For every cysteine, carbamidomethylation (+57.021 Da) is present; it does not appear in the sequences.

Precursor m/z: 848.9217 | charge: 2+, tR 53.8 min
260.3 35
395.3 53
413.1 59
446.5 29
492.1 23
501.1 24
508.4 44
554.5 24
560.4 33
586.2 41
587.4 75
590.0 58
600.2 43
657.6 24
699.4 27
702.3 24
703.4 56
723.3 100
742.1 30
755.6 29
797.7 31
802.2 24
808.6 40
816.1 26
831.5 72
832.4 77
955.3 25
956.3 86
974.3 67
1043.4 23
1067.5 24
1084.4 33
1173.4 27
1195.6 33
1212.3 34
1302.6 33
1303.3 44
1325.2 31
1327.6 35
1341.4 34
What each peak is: 395.3: y3+ +NQK[+6.0201], 508.4: y4+ +I, 723.3: y6+ +SQ, 955.3: y8+ +MT, 1084.4: y9+ +E, 1212.3: y10+ +Q, 742.1: b8+, 974.3: b10+ +MT, 1302.6: b13+ +SQI, 1067.5: y9-NH3+, 956.3: b10-H2O+, 1043.4: b11-H2O+
Likeliest peptide: GDGAALQEMTSQINQK[+6.0201]
Est. probability: 0.85
Alternatives: n/a
Modified residues: a heavy SILAC label on K16 | Calculated mass: 1695.8193 Da | Precursor mass error: +5.6 ppm | Intensity explained: 34% | Bonds covered: 6 of 15 | Organism: Mus musculus

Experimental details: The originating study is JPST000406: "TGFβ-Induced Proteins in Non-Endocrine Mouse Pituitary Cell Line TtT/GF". Sample species: Mus musculus. The proteins were cleaved with trypsin. Mass spectrometer used: LTQ Orbitrap. Fragment m/z values are accurate only to about 0.5.